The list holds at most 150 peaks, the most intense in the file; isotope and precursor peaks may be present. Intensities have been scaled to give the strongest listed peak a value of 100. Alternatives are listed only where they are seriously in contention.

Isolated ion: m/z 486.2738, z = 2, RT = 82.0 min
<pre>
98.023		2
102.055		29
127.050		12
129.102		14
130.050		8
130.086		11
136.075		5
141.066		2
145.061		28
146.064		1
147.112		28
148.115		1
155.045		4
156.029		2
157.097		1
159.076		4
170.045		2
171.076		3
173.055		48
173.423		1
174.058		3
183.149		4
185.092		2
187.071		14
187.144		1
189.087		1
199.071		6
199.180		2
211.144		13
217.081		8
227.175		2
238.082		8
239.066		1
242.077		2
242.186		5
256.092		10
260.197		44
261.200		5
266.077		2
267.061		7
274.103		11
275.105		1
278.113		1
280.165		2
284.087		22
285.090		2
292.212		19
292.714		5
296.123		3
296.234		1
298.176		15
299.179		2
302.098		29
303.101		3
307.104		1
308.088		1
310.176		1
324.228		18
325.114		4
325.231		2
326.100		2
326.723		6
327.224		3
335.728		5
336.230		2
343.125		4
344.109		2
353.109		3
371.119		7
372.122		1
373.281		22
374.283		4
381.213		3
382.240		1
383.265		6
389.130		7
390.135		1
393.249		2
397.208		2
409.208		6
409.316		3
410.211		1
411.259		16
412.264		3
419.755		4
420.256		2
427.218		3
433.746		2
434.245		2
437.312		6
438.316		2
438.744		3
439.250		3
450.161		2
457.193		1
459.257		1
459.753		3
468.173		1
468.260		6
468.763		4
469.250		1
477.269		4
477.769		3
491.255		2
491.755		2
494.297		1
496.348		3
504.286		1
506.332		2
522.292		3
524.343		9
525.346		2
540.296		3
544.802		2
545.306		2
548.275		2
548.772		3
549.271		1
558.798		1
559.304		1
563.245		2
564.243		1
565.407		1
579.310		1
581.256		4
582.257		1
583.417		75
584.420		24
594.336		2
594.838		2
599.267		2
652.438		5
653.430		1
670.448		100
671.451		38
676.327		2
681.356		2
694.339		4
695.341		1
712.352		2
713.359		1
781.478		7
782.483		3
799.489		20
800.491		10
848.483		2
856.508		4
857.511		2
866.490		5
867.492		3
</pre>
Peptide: DGESPLILK
ID confidence: very high
Elemental formula: C43H74N10O15
Calculated monoisotopic mass: 970.5335 Da
Matched intensity: 80%
Cleavages seen: 7 of 8
Taxon: Enterocloster citroniae
Residues the ladder does not order: P5-L6
Fragment ions:
| m/z | ion |
|---|---|
| 147.112 | y1 +K |
| 260.197 | y2 +L |
| 373.281 | y3 +I |
| 583.417 | y5 +PL |
| 292.212 | y5 2+ |
| 670.448 | y6 +S |
| 335.728 | y6 2+ |
| 799.489 | y7 +E |
| 856.508 | y8 +G |
| 173.055 | b2 +DG |
| 302.098 | b3 +E |
| 389.130 | b4 +S |
| 599.267 | b6 +PL |
| 712.352 | b7 +I |
| 129.102 | y1-H2O |
| 130.086 | y1-NH3 |
| 242.186 | y2-H2O |
| 652.438 | y6-H2O |
| 326.723 | y6-H2O 2+ |
| 781.478 | y7-H2O |
| 419.755 | y8-H2O 2+ |
| 155.045 | b2-H2O |
| 284.087 | b3-H2O |
| 371.119 | b4-H2O |
| 468.173 | b5-H2O |
| 581.256 | b6-H2O |
| 694.339 | b7-H2O |
| 145.061 | a2 |
| 274.103 | a3 |
| 477.269 | precursor-H2O 2+ |
| 157.097 | internal SP-CO |
| 159.076 | internal GE-CO |
| 183.149 | internal PL-CO |
| 185.092 | internal SP |
| 187.071 | internal GE |
| 189.087 | internal ES-CO |
| 199.071 | internal ES-H2O |
| 199.180 | internal LI-CO |
| 211.144 | internal PL |
| 217.081 | internal ES |
| 227.175 | internal LI |
| 280.165 | internal SPL-H2O |
| 298.176 | internal SPL |
| 324.228 | internal PLI |
| 411.259 | internal SPLI |
| 427.218 | internal ESPL |
| 437.312 | internal PLIL |
| 102.055 | immonium E |
| 146.064 | a2 iso1 |
| 148.115 | y1 iso1 |
| 174.058 | b2 iso1 |
| 261.200 | y2 iso1 |
| 275.105 | a3 iso1 |
| 285.090 | b3-H2O iso1 |
| 292.714 | y5 2+ iso1 |
| 299.179 | internal SPL iso1 |
| 303.101 | b3 iso1 |
| 325.231 | internal PLI iso1 |
| 327.224 | y6-H2O 2+ iso1 |
| 336.230 | y6 2+ iso1 |
| 372.122 | b4-H2O iso1 |
| 374.283 | y3 iso1 |
| 390.135 | b4 iso1 |
| 412.264 | internal SPLI iso1 |
| 420.256 | y8-H2O 2+ iso1 |
| 438.316 | internal PLIL iso1 |
| 477.769 | precursor-H2O 2+ iso1 |
| 582.257 | b6-H2O iso1 |
| 584.420 | y5 iso1 |
| 671.451 | y6 iso1 |
| 695.341 | b7-H2O iso1 |
| 713.359 | b7 iso1 |
| 782.483 | y7-H2O iso1 |
| 800.491 | y7 iso1 |
| 857.511 | y8 iso1 |

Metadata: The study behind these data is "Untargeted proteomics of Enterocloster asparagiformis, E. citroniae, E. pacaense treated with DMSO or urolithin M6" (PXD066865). Sample details: material: cell lysate; treatment: vehicle (DMSO); time: 4 h. The proteins underwent trypsin digestion. Spectra from Orbitrap Fusion.